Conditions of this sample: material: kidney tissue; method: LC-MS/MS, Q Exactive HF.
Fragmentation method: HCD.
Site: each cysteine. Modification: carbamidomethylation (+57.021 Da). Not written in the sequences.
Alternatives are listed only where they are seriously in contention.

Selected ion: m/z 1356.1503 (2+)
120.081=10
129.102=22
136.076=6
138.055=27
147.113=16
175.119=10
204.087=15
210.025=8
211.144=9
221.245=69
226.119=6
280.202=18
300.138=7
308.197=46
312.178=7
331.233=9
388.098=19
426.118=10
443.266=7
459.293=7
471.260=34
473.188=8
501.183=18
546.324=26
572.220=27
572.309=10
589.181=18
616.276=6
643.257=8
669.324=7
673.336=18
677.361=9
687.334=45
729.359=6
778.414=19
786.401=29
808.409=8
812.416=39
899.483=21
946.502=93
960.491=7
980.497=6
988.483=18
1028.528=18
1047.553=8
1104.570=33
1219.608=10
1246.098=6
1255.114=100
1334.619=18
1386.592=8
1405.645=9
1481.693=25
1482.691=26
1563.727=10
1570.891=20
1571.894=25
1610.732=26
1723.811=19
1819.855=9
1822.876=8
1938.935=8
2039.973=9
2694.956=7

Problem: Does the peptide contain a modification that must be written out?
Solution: Modifications to report: none.

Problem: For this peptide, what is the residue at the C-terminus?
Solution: Lysine, K.

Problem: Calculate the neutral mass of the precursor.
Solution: Result 2710.286 Da; calc: (m/z − 1.00728) × 2.

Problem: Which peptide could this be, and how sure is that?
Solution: MAPPIYTDVLEFDDGTPATMSQIAK
Estimated confidence: 0.99

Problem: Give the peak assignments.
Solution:
ion	m/z
imm F	120.081
y1-H2O+	129.102
imm Y	136.076
y1+	147.113
int. PI	211.144
b3+	300.138
int. PPI	308.197
y3+	331.233
y4+	459.293
int. PPIY	471.260
y5+	546.324
int. PPIYT	572.309
int. PATMSQ	616.276
b6+	673.336
y6+	677.361
int. PPIYTD	687.334
y7+	778.414
y9+	946.502
a9+	960.491
b9+	988.483
y10+	1047.553
y11+	1104.570
y12+	1219.608
y23-H2O++	1246.098
y23++	1255.114
y13+	1334.619
y14+	1481.693
y14+ M+1	1482.691
y15+	1610.732
y16+	1723.811
y17+	1822.876

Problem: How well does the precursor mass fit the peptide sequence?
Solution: The m/z calculates to 1356.1508, so the error is -0.4 ppm.

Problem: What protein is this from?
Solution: Cytochrome c1, heme protein, mitochondrial (CYC1, P08574), residues 244 to 268.

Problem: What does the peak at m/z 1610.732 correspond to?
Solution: m/z 1610.732 is assigned as y15+, that is, the last 15 residues (EFDDGTPATMSQIAK), charge 1+.